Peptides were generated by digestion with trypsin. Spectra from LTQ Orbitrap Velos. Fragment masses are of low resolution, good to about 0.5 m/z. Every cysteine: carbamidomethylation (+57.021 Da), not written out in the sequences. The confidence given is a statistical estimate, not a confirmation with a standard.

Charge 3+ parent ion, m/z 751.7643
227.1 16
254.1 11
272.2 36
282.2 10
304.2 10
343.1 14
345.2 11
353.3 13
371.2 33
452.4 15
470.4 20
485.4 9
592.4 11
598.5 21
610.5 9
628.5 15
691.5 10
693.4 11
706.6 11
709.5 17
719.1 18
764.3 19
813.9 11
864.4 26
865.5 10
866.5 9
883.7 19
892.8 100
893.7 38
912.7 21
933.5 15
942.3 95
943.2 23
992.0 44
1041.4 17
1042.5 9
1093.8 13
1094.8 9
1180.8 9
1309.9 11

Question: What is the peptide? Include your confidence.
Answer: TAVVVGTVTDDVRVQEVPKLK (prob. 99%)

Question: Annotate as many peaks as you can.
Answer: b3-18 (254.1), b3 (272.2), b4-18 (353.3), b4 (371.2), b5-18 (452.4), b5 (470.4), y4 (485.4), y10^2+ (598.5), b7 (628.5), b8-18 (709.5), y13^2+ (764.3), y14^2+ (813.9), y15^2+ (864.4), y16-18^2+ (883.7), y16^2+ (892.8), y17^2+ (942.3), y18^2+ (992.0), y19^2+ (1041.4)

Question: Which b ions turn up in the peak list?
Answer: b3, b4, b5 and b7.